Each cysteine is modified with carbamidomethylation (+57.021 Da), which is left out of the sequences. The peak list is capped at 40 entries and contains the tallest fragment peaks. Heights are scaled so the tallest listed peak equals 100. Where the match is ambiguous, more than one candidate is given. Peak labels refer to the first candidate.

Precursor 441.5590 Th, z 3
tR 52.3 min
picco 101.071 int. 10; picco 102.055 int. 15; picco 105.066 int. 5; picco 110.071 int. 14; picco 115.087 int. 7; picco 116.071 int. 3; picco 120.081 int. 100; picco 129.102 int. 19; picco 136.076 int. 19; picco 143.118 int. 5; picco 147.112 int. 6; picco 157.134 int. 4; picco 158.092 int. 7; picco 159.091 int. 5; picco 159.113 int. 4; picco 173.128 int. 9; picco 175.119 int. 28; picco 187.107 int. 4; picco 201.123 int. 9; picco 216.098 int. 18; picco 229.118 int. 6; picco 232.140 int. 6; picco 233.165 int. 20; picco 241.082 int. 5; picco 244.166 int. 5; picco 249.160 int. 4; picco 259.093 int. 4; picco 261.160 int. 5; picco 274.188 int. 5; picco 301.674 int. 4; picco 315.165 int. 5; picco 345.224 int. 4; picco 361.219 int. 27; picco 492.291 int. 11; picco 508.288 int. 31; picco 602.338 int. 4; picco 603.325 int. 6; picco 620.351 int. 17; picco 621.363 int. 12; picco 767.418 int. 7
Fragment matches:
m/z 120.081: imm. F
m/z 508.288: y4
m/z 175.119: y1
m/z 361.219: y3
m/z 233.165: LF-CO internal
m/z 216.098: b2
m/z 102.055: imm. E
m/z 101.071: imm. Q
m/z 201.123: VE-CO internal
m/z 158.092: y1-NH3
m/z 229.118: VE internal
m/z 315.165: b3
m/z 241.082: EE-H2O internal
m/z 274.188: y2
m/z 261.160: LF internal
m/z 159.113: SV-CO internal
m/z 259.093: EE internal
m/z 187.107: SV internal
Peptide: SQVEEELFSVR
Probability correct: 0.99
Calculated mass: 1321.6514 Da
Explained intensity: 63%
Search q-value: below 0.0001
From protein: Plectin (PLEC, Q15149)

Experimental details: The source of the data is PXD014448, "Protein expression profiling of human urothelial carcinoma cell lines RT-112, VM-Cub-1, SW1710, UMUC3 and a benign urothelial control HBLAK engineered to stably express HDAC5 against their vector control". The sample analysed here came from Homo sapiens. The study examines how stable lentiviral overexpression of HDAC5 changes the proteome of four urothelial carcinoma cell lines (RT112, VM-Cub-1, SW1710, UM-UC-3), each compared with its vector-only control. A benign immortalized urothelial cell line (HBLAK) with vector only was included as a non-cancerous reference. Recorded for this sample: strain: HBLAK; material: cultured cells; genotype: empty vector control; health: benign urothelial; medium: CnT-Prime epithelial culture medium. Protease used: trypsin. Measured on Q Exactive (HCD).